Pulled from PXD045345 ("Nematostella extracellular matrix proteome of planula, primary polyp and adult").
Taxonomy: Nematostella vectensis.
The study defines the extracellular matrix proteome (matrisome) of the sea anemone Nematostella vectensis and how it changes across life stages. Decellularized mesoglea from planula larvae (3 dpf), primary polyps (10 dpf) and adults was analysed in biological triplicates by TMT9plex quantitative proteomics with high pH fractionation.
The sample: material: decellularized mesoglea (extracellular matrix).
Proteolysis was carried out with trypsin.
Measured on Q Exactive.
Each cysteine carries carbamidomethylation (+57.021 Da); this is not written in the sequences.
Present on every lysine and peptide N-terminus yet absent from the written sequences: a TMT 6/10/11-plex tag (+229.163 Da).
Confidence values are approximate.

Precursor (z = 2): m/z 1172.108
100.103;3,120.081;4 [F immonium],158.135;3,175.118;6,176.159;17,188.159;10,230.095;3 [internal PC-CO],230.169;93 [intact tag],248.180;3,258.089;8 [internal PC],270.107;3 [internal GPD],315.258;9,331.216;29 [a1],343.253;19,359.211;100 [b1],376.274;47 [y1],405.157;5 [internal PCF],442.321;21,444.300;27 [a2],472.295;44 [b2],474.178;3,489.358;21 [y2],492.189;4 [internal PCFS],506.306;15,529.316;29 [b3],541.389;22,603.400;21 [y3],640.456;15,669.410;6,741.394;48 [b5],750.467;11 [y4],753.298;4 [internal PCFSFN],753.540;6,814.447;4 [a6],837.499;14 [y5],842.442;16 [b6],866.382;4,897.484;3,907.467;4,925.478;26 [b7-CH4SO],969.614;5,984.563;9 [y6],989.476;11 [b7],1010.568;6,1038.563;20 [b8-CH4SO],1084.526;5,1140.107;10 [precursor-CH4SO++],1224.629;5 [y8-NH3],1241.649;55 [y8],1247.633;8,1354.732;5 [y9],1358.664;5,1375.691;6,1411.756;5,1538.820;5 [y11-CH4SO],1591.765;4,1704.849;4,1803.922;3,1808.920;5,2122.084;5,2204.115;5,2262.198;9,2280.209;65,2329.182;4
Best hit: EIGPDTM(ox)IPCFSFNLK
Match confidence: near certain, 99%
PTMs: oxidation on M7
Bond coverage: 13 of 15
Residues whose order the peaks leave open: P4-D5, P9-C10